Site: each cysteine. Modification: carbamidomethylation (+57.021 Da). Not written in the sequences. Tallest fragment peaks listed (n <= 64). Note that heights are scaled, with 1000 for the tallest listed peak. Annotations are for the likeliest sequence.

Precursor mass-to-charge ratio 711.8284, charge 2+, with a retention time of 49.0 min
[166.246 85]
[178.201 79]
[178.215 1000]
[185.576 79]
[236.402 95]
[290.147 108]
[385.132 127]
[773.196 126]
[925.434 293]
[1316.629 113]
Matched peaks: 290.147 -> y_2 +DR; 925.434 -> y_6; 385.132 -> b_4
Sequence: (pyro)-QSEGLTK(gg)EYDR
ID confidence: 90%
PTMs: cyclisation to pyroglutamate on the N-terminus and a diglycine remnant of ubiquitin on K7
Chemical formula: C59H91N17O24
Protein match: B-cell receptor-associated protein 31 (BCAP31, P51572)
Location: 215-225

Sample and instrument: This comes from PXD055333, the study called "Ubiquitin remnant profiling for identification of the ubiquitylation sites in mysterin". Sample: Homo sapiens. Proteins were proteolysed with trypsin. Which instrument and fragmentation? Orbitrap Fusion Lumos and HCD.